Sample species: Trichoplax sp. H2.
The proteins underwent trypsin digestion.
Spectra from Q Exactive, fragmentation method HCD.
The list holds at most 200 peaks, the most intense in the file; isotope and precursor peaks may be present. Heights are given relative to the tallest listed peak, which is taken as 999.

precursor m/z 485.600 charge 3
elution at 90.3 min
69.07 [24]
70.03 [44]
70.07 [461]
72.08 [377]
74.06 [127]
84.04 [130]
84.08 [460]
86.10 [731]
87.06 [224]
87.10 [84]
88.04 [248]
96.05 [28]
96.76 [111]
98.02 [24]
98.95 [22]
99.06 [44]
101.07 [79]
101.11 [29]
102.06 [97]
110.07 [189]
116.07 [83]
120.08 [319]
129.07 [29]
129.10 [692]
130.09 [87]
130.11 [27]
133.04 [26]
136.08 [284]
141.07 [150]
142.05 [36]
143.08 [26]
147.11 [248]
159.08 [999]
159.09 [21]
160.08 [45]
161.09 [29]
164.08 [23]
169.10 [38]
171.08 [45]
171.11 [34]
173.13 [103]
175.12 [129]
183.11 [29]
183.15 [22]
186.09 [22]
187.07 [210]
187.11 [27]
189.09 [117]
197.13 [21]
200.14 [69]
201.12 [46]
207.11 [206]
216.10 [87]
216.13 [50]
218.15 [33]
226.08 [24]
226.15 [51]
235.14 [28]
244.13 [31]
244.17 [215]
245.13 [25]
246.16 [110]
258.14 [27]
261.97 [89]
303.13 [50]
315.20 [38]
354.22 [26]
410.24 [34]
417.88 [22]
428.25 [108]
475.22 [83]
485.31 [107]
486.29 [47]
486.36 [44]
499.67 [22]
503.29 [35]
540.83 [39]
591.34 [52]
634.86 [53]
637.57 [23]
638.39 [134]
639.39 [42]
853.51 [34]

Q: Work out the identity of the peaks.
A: y_1 +K 147.11, y_1++ 74.06, y_2 +P 244.17, y_4 +PS 428.25, y_6 +PL 638.39, y_8 +SK 853.51, y_10++ +NI 540.83, y_11++ +T 591.34, y_12++ +S 634.86, b_2 +DA 187.07, y_1-H2O 129.10, y_1-NH3 130.09, y_2-H2O 226.15, y_4-H2O 410.24, a_1 88.04, a_2 159.08, internal-ST-CO 161.09, internal-ST-H2O 171.08, internal-IS-CO 173.13, internal-IS-H2O 183.11, internal-ST 189.09, internal-IS 201.12, internal-TN 216.10, internal-SK 216.13, internal-STN 303.13, Imm-P 70.07, Imm-K-NH3 84.08, Imm-L/I 86.10, Imm-N 87.06, Imm-K 101.11, Imm-L/I isotope 87.10, y_1-H2O isotope 130.11, a_2 isotope 160.08, y_6 isotope 639.39

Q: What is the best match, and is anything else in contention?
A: DASTNISKPLPSPK
Reliability: 99%

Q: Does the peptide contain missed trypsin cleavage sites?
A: No, none.

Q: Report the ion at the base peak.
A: Ion: a_2. m/z: 159.08. Corresponds to the first 2 residues (DA), charge 1+, minus CO.

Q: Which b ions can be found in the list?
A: b2.